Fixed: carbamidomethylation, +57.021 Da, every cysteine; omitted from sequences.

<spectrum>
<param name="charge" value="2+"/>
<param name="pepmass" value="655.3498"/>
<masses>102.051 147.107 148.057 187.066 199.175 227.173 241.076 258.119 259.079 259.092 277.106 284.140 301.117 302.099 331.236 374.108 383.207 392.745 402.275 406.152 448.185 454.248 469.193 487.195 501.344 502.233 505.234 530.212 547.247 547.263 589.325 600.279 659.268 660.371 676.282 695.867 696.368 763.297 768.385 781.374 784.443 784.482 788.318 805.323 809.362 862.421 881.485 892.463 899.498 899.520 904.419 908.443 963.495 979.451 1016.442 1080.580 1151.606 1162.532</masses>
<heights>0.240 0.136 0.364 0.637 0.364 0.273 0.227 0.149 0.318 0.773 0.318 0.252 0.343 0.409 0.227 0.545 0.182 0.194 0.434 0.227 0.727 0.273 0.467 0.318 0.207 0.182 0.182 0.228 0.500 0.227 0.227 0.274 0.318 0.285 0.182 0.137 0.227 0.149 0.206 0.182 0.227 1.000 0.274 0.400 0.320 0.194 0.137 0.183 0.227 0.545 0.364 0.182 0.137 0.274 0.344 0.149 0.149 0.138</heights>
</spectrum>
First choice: (-17.03)-QLGEDPWVAIAK [probable, 90%]
Mods: cyclisation to pyroglutamate on the N-terminus
Chemical formula: C61H92N14O18
Calculated mass: 1308.6714 Da
Backbone bonds with an ion: 5 of 11
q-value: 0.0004
Order not fixed by the main ion series: Q1-E4, P6-W7, I10-K12
Matched peaks: 331.236 (y3); 392.745 (y7^2); 402.275 (y4); 501.344 (y5); 784.482 (y7); 809.362 (b7); 881.485 (y8-18); 899.498 (y8); 979.451 (b9)

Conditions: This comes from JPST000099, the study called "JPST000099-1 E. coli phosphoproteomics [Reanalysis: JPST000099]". Organism(s): Escherichia coli. The sample: extract: phosphopeptide enrichment. Enzymatic digestion was performed using trypsin. Acquisition instrument: TripleTOF 5600.